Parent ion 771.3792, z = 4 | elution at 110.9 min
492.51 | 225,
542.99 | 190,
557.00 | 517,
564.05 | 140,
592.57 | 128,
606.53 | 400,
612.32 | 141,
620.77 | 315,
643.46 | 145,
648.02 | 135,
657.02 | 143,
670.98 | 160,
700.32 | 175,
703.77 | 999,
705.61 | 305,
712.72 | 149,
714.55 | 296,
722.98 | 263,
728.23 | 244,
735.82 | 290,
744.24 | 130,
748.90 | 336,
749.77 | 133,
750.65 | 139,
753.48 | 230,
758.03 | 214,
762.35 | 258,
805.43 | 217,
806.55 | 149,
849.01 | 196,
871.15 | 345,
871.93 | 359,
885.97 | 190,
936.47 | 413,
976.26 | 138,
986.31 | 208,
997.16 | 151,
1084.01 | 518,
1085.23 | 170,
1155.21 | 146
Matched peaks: 542.99 y10++ | 728.23 y13++ | 885.97 y16++ | 936.47 y17++ | 986.31 y18++ | 492.51 b7++ | 557.00 b8++ | 606.53 b9++ | 657.02 b10++ | 714.55 b11++ | 758.03 b12++ | 871.93 b14++ | 805.43 b13-H2O++ | 753.48 a5
Peptide call: [TMT6plex]-LLSTHSDEVTDSINWASGEDDHVVAR (good)
PTMs: a TMT 6/10/11-plex tag on the N-terminus | Chemical formula: C128[13C]4H205N36[15N]O48 | Theoretical neutral mass: 3081.4842 Da | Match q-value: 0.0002 | From protein: Peroxisomal membrane protein PEX13 (PEX13, Q92968) | Species: Homo sapiens

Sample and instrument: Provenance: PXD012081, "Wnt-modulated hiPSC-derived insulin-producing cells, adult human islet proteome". Organism: Homo sapiens. Conditions of this sample: run type: fraction series; material: hiPSC-derived pancreatic endocrine cells and adult pancreatic islets (mixed in TMT pool); extract: basic pH reversed-phase peptide fraction. Digestion: trypsin. Spectra were acquired by CID fragmentation; the instrument was Orbitrap Fusion. Fragment masses are of low resolution, good to about 0.5 m/z.